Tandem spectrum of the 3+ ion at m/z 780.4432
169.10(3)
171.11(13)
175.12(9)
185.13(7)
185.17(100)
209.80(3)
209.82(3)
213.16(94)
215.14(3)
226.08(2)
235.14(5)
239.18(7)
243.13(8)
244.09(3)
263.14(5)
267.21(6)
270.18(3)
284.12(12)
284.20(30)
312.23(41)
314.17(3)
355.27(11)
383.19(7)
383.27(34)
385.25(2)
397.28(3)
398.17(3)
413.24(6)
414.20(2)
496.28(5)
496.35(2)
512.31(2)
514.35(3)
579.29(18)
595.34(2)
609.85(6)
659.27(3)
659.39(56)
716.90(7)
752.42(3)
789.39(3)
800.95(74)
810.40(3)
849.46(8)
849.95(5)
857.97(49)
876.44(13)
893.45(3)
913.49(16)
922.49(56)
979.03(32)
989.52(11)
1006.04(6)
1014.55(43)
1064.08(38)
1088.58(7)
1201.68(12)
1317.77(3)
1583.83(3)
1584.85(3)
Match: VIVAIENPADVLVISARPYGSR
P(correct): 0.99
Calculated mass: 2338.3009 Da
Precursor error: +2.9 ppm
Explained intensity: 93%
Protein: Small ribosomal subunit protein uS2 (Q8MPF7)
Position in protein: 65-86
Neutral mass: 2338.308 Da
Residues the ladder does not order: V1-I2, L12-I14, S15-R17, P18-S21
Peak annotations:
* 185.17 = a2
* 213.16 = b2
* 800.95 = y15++
* 922.49 = y17++
* 659.39 = y12++
* 857.97 = y16++
* 1014.55 = y19++
* 312.23 = b3
* 1064.08 = y20++
* 383.27 = b4
* 979.03 = y18++
* 284.20 = internal IVA
* 579.29 = y5
* 913.49 = y17-H2O++
* 171.11 = internal VA
* 876.44 = y8-NH3
* 284.12 = internal PAD
* 1201.68 = y11-NH3
* 989.52 = y9-NH3
* 355.27 = a4
* 175.12 = y1
* 243.13 = internal IE
* 849.46 = y16-NH3++
* 716.90 = y13++
* 185.13 = internal AI
* 383.19 = internal PADV
* 609.85 = y11++
* 1006.04 = y19-NH3++
* 413.24 = internal VAIE
* 496.28 = internal PADVL
* 752.42 = y14++
* 893.45 = y8
* 397.28 = internal IVAI
* 244.09 = internal EN
* 314.17 = internal AIE
* 215.14 = internal IE-CO
* 1317.77 = y12
* 398.17 = internal NPAD
* 169.10 = internal PA
* 496.35 = b5
* 595.34 = internal PADVLV
* 226.08 = internal EN-H2O

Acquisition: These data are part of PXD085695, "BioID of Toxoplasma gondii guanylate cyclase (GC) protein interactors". Sample source (organism): Toxoplasma gondii RH. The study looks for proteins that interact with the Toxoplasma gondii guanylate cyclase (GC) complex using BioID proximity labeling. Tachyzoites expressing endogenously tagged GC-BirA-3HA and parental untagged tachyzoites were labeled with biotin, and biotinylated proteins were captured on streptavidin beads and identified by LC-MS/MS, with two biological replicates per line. Digest: trypsin. Note that the instrument was Q Exactive.